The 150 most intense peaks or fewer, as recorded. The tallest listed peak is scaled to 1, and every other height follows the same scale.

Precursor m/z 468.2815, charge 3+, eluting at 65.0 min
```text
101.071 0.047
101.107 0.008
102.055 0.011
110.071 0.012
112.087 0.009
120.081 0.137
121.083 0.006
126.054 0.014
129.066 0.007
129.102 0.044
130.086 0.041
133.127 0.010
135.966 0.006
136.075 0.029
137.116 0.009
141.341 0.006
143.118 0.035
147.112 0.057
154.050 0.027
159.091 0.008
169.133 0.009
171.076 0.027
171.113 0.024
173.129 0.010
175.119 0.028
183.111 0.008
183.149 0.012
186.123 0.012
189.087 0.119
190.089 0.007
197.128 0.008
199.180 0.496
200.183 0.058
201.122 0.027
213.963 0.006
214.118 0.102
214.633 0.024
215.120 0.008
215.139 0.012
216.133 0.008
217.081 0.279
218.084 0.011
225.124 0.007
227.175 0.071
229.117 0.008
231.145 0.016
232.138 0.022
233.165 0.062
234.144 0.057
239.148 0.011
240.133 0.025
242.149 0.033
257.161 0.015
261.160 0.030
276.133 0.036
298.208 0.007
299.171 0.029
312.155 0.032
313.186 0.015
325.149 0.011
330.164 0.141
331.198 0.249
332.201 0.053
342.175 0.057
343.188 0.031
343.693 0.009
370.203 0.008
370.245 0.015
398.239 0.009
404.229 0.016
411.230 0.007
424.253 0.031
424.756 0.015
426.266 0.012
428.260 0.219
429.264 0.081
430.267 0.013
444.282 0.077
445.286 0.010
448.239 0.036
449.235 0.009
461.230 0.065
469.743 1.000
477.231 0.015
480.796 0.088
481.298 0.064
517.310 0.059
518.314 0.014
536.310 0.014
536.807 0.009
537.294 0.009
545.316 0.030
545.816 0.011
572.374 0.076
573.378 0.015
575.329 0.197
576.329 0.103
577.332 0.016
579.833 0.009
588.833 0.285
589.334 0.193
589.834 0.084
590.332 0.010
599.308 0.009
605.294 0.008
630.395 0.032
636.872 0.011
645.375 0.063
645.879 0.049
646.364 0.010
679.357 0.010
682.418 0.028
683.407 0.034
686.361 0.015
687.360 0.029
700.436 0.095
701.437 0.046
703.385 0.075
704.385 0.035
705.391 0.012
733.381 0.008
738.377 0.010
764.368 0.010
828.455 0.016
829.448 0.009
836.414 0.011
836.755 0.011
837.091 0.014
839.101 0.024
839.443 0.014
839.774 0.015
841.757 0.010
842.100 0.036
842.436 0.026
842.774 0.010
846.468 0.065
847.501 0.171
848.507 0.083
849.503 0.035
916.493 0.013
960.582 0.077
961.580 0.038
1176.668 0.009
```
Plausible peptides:
#1 LISELFQKLPSK | 99%
Backbone bonds with an ion: 11 of 11
Organism: Homo sapiens
Residues whose order the peaks leave open: none
Explained peaks: 147.11 -> y1, 234.14 -> y2, 331.20 -> y3, 444.28 -> y4, 572.37 -> y5, 700.44 -> y6, 847.50 -> y7, 424.25 -> y7++, 960.58 -> y8, 480.80 -> y8++, 545.32 -> y9++, 1176.67 -> y10, 588.83 -> y10++, 645.38 -> y11++, 227.18 -> b2, 129.10 -> y1-H2O, 130.09 -> y1-NH3, 216.13 -> y2-H2O, 313.19 -> y3-H2O, 426.27 -> y4-H2O, 682.42 -> y6-H2O, 683.41 -> y6-NH3, 536.31 -> y9-H2O++, 579.83 -> y10-H2O++, 199.18 -> a2, 173.13 -> int IS-CO, 183.11 -> int IS-H2O, 189.09 -> int SE-CO, 201.12 -> int IS, 217.08 -> int SE, 233.17 -> int LF-CO, 257.16 -> int QK, 261.16 -> int LF, 276.13 -> int FQ, 312.16 -> int ISE-H2O, 330.16 -> int ISE, 370.25 -> int QKL, 404.23 -> int FQK, 477.23 -> int SELF, 517.31 -> int LFQK, 101.07 -> Q immonium, 101.11 -> K immonium, 102.06 -> E immonium, 120.08 -> F immonium, 121.08 -> F immonium iso1, 190.09 -> int SE-CO iso1, 200.18 -> a2 iso1, 218.08 -> int SE iso1, 332.20 -> y3 iso1, 424.76 -> y7++ iso1, 445.29 -> y4 iso1, 481.30 -> y8++ iso1, 518.31 -> int LFQK iso1, 536.81 -> y9-H2O++ iso1, 545.82 -> y9++ iso1, 573.38 -> y5 iso1, 589.33 -> y10++ iso1, 589.83 -> y10++ iso2, 590.33 -> y10++ iso3, 645.88 -> y11++ iso1, 701.44 -> y6 iso1, 848.51 -> y7 iso1, 961.58 -> y8 iso1

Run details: The material is from Homo sapiens. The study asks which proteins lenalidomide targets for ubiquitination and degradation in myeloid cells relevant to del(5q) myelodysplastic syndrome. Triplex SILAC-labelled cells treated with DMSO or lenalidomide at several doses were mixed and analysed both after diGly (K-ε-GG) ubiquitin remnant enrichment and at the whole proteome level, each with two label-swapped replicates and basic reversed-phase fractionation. For digestion, trypsin was used. Fragmentation used: HCD.